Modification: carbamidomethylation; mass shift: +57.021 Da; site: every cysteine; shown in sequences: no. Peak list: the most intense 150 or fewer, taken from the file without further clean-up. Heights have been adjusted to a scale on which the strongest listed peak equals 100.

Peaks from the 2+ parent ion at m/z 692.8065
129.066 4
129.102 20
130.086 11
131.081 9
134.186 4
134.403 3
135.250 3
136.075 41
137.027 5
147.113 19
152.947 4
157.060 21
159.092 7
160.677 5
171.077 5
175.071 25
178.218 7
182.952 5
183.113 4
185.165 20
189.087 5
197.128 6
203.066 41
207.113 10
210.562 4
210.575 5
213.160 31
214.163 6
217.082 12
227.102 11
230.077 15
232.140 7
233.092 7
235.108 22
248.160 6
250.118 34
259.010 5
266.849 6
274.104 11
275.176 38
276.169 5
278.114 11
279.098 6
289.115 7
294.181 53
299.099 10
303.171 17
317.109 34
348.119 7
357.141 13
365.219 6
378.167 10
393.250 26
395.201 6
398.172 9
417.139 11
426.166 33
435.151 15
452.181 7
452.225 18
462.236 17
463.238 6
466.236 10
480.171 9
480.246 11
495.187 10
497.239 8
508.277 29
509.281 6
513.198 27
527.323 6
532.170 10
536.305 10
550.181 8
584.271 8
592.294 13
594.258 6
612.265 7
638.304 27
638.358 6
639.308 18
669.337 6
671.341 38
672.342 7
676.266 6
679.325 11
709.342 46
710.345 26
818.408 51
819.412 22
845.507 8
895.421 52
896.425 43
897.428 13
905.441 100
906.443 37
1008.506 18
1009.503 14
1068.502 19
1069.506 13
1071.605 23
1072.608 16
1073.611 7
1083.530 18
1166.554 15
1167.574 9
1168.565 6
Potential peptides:
* SDNYSFYDVFK (firm, 99%)
Mods: none; Elemental formula: C65H85N13O21; Precursor mass error: +0.1 ppm; Cleavages seen: 9 of 10; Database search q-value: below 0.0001
Matched peaks: 129.102 y1-H2O, 130.086 y1-NH3, 136.075 imm. Y, 147.113 y1, 175.071 a2, 203.066 b2, 276.169 y2-H2O, 289.115 a3, 294.181 y2, 299.099 b3-H2O, 317.109 b3, 378.167 internal YDV, 393.250 y3, 398.172 internal YSF, 426.166 internal FYD, 452.181 a4, 480.171 b4, 508.277 y4, 509.281 y4 isotope, 513.198 internal SFYD, 550.181 b5-NH3, 671.341 y5, 672.342 y5 isotope, 818.408 y6, 819.412 y6 isotope, 905.441 y7, 906.443 y7 isotope, 1068.502 y8, 1069.506 y8 isotope
Further peaks fit a co-eluting peptide: TDGTLWAWGYGR, 2+, precursor 691.83. Ions: 217.082 b2, 232.140 y2, 274.104 b3, 395.201 y3, 452.225 y4, 638.304 y5, 709.342 y6, 895.421 y7, 1008.506 y8

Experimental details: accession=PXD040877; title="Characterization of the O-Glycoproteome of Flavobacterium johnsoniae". Sample source (organism): Flavobacterium johnsoniae UW101. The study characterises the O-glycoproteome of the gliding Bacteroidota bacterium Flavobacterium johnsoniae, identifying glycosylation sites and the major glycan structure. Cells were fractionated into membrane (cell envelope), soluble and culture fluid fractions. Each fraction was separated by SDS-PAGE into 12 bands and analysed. Sample details: strain: UW101; extract: SDS-PAGE gel bands, trypsin digest. Digestion protease: trypsin. Acquired on Orbitrap Fusion Lumos.